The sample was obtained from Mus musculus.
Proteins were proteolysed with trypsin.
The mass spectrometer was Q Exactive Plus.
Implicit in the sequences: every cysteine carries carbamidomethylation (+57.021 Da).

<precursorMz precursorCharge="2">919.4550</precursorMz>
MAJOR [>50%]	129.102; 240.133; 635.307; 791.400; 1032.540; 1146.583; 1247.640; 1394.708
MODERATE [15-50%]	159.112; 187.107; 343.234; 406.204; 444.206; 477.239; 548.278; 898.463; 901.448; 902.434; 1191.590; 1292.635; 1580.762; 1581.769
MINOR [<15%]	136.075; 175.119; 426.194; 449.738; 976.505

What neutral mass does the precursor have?
The calculation (m/z − 1.00728) × 2 returns 1836.895 Da.

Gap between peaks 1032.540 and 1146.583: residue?
Observed 114.043, residue mass 114.043, matched to asparagine (N).

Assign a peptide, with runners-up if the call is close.
EKGEFTNLQGVSAASSGR 0.99

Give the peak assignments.
791.400 y9; 635.307 y7; 240.133 b2-H2O; 1247.640 y13; 1146.583 y12; 1394.708 y14; 1032.540 y11; 1581.769 y16 isotope; 1580.762 y16; 406.204 y4; 477.239 y5; 444.206 b4; 159.112 int. VS-CO; 187.107 int. VS; 548.278 y6; 901.448 b8-H2O; 902.434 b8-NH3; 175.119 y1; 426.194 b4-H2O